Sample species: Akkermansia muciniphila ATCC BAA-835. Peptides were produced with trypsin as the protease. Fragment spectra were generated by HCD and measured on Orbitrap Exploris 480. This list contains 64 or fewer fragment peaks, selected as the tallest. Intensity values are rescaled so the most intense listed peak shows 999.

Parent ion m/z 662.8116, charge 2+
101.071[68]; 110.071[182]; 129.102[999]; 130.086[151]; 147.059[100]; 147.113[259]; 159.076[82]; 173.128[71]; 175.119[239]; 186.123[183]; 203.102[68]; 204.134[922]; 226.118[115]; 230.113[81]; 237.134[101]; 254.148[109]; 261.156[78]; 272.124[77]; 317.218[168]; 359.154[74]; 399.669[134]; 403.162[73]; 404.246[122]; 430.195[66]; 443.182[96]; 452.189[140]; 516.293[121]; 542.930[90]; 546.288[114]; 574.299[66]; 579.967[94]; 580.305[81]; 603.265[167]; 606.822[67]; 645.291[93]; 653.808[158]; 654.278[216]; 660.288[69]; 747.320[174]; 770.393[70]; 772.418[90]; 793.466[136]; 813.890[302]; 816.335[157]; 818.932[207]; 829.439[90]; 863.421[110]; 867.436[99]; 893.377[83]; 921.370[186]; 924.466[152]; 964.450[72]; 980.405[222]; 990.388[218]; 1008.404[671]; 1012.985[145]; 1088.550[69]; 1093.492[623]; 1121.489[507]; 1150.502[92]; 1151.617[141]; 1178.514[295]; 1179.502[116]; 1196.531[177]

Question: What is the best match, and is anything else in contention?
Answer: RMWEGSC[+71.0371]SIGK
Match confidence: 90%

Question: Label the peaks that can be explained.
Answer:
m/z 129.102: y1-H2O
m/z 204.134: y2
m/z 1008.404: b8
m/z 1093.492: a9
m/z 1121.489: b9
m/z 1178.514: b10
m/z 147.113: y1
m/z 980.405: a8
m/z 990.388: b8-H2O
m/z 921.370: b7
m/z 186.123: y2-H2O
m/z 747.320: b6
m/z 317.218: y3
m/z 603.265: b4
m/z 653.808: prec-H2O 2+
m/z 130.086: y1-NH3
m/z 452.189: b7-H2O 2+
m/z 404.246: y4
m/z 1150.502: y10-H2O
m/z 893.377: a7
m/z 660.288: b5

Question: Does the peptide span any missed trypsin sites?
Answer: Uncut after R1; total 1.

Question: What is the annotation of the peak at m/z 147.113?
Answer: The peak at m/z 147.113 is y1: the last residue (K), charge 1+.